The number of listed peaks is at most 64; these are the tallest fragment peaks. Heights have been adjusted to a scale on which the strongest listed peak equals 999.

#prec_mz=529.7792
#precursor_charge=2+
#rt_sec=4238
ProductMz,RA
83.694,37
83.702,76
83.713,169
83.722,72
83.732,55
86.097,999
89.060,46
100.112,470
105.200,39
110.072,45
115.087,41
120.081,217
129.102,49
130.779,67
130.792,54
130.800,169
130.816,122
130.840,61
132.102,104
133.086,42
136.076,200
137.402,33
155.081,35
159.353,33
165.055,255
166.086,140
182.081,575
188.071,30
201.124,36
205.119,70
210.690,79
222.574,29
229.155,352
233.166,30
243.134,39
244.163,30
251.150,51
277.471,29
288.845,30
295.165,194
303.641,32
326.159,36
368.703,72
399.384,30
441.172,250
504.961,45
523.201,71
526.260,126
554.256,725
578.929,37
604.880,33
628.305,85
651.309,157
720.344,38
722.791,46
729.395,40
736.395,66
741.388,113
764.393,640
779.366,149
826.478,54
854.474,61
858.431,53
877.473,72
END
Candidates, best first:
1) STDHIPILY, probability 85%
Modified residues: none | Formula: C49H75N11O15 | Theoretical neutral mass: 1057.5444 Da | Precursor mass error: -0.5 ppm | Intensity explained: 50% | Measured neutral mass: 1057.544 Da
Annotated peaks:
  86.097 Imm-L/I
  554.256 b5
  764.393 b7
  182.081 y1
  441.172 b4
  136.076 Imm-Y
  295.165 y2
  651.309 b6
  526.260 a5
  877.473 b8
  736.395 a7
  251.150 int HI
  110.072 Imm-H
  326.159 b6(2+)

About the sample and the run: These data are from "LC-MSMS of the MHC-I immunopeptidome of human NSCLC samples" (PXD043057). Sample species: Homo sapiens. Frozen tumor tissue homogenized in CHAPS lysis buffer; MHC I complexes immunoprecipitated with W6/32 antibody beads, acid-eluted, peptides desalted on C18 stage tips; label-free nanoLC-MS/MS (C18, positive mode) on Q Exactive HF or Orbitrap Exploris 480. The peptides under study were measured in the absence of a protease digestion step.